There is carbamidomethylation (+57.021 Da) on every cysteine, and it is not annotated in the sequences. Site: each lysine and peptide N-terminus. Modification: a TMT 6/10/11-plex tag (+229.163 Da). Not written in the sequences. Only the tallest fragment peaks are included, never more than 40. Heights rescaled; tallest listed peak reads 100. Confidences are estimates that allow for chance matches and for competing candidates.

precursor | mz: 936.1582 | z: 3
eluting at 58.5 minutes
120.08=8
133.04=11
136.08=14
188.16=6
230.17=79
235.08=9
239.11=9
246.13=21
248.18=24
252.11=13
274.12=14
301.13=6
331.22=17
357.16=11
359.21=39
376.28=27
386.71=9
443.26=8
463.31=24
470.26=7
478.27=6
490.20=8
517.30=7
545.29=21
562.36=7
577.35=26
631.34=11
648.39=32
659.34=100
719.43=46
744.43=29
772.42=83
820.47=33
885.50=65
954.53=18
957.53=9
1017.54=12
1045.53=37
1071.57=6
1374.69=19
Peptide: EWNILCITDVVYNHTAANSK 99%
Modifications: only the fixed ones | Formula: C119[13C]8H198N30[15N]2O37S | Calculated monoisotopic mass: 2805.4525 Da | Mass error: +0.1 ppm | Matched intensity: 88% | Backbone bonds with an ion: 15 of 19 | Source protein: Glycogen debranching enzyme (Agl, A6HVA9) | Residues: 207-226 | Observed mass: 2805.453 Da
Identified fragments: 133.04: imm. C(cam), 136.08: imm. Y, 230.17: intact tag, 239.11: internal HT, 246.13: internal LC-28, 252.11: internal NH, 274.12: internal LC, 301.13: internal WN, 331.22: a1, 359.21: b1, 376.28: y1, 463.31: y2, 470.26: y7-18^2+, 490.20: internal CITD, 517.30: a2, 545.29: b2, 577.35: y3, 631.34: a3, 648.39: y4, 659.34: b3, 719.43: y5, 744.43: a4, 772.42: b4, 820.47: y6, 885.50: b5, 957.53: y7, 1017.54: a6, 1045.53: b6, 1071.57: y8, 1374.69: b9

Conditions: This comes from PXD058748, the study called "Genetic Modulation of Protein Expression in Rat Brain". Taxonomy: Rattus norvegicus. Sample conditions: material: whole brain. The sample was digested using trypsin. Instrument used: Orbitrap Fusion. Fragmentation used: HCD.